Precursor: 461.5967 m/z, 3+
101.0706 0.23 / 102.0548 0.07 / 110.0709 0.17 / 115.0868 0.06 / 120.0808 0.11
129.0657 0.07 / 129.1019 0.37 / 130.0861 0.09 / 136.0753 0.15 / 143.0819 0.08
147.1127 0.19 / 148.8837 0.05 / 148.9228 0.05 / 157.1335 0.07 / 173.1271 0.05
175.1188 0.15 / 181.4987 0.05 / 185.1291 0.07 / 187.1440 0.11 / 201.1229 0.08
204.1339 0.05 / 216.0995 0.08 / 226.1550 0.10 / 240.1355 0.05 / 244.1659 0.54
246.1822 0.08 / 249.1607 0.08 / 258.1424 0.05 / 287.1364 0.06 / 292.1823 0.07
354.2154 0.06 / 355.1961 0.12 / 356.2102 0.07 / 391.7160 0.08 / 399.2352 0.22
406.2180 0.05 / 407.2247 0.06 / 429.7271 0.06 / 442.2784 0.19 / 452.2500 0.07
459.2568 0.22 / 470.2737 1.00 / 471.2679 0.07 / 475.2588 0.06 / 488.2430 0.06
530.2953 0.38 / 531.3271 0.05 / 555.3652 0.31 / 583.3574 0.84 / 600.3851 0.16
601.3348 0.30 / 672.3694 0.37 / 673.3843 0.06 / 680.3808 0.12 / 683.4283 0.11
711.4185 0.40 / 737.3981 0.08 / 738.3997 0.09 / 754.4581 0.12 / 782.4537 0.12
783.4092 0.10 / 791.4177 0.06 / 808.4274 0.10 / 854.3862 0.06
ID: RLEALQAAASQPK
Assignment confidence: 99%
Lower-ranked matches: -
Bonds covered: 9 of 12; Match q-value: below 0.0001; From protein: Uncharacterized protein (TGME49_270010, A0A125YTL4); Position in protein: 40-52; Protein's organism: Toxoplasma gondii; Measured neutral mass: 1381.768 Da
Ion assignments:
| m/z | ion |
|---|---|
| 147.1127 | y1 +K |
| 244.1659 | y2 +P |
| 459.2568 | y4 +SQ |
| 530.2953 | y5 +A |
| 601.3348 | y6 +A |
| 672.3694 | y7 +A |
| 399.2352 | b3 +RLE |
| 470.2737 | b4 +A |
| 583.3574 | b5 +L |
| 292.1823 | b5++ |
| 711.4185 | b6 +Q |
| 356.2102 | b6++ |
| 782.4537 | b7 +A |
| 129.1019 | y1-H2O |
| 130.0861 | y1-NH3 |
| 226.1550 | y2-H2O |
| 354.2154 | y3-H2O |
| 355.1961 | y3-NH3 |
| 391.7160 | y8-H2O++ |
| 442.2784 | a4 |
| 555.3652 | a5 |
| 754.4581 | a7 |
| 115.0868 | int(AA-CO) |
| 143.0819 | int(AA) |
| 157.1335 | int(AL-CO) |
| 185.1291 | int(AL) |
| 216.0995 | int(SQ) |
| 287.1364 | int(ASQ) |
| 101.0706 | immonium Q |
| 102.0548 | immonium E |

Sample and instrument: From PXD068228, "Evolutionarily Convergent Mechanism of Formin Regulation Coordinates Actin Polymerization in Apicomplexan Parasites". In terms of species, the sample is from Toxoplasma gondii ME49. The protease used was trypsin. Spectra were acquired on Orbitrap Eclipse.